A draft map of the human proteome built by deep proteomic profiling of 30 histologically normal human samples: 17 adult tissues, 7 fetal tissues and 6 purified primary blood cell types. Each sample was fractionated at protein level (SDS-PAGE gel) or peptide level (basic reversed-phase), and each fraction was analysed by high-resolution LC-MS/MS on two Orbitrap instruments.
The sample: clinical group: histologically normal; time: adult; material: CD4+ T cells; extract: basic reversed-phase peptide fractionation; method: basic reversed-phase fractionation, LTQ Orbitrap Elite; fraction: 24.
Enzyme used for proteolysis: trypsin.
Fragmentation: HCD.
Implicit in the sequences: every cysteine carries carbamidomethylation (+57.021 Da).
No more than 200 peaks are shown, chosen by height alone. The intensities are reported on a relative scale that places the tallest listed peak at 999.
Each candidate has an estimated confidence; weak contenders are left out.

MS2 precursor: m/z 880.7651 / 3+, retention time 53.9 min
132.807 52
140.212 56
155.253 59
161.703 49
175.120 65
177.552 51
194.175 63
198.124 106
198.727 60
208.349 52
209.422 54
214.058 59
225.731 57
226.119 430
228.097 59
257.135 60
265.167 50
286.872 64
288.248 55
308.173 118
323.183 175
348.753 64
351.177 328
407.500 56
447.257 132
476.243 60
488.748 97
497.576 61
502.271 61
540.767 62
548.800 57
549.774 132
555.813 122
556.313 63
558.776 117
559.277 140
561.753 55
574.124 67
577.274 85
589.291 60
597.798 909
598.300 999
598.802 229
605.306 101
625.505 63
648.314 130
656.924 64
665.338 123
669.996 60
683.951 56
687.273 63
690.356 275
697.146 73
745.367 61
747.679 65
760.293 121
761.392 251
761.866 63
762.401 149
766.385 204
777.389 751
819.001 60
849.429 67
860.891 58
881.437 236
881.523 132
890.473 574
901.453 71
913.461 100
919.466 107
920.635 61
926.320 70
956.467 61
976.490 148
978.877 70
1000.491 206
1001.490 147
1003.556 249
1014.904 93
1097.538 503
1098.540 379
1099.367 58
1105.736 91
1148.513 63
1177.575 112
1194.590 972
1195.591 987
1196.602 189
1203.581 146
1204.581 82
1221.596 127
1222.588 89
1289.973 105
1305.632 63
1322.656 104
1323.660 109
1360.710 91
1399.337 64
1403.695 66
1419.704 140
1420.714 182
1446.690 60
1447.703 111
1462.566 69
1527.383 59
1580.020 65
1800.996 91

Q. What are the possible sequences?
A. (+43.01)-LGHPEALSAGTGSPQPPSFTYAQQR, probability 99%

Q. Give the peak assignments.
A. 175.120 y(1), 323.183 a(3), 351.177 b(3), 488.748 b(10)^2, 502.271 y(4), 540.767 y(9)-17^2, 558.776 b(12)-18^2, 559.277 b(12)-18^2 isotope, 577.274 b(5), 589.291 y(10)-17^2, 597.798 y(10)^2, 598.300 y(10)^2 isotope, 598.802 y(10)^2 2nd isotope, 648.314 b(6), 665.338 y(5), 745.367 y(13)-17^2, 761.392 b(7), 762.401 b(7) isotope, 766.385 y(6), 901.453 b(9)-18, 913.461 y(7), 919.466 b(9), 976.490 b(10), 1000.491 y(8), 1001.490 y(8) isotope, 1097.538 y(9), 1098.540 y(9) isotope, 1177.575 y(10)-17, 1194.590 y(10), 1195.591 y(10) isotope, 1196.602 y(10) 2nd isotope, 1203.581 b(13)-18, 1204.581 b(13)-18 isotope, 1221.596 b(13), 1305.632 y(11)-17, 1322.656 y(11), 1323.660 y(11) isotope, 1419.704 y(12), 1420.714 y(12) isotope, 1446.690 b(15)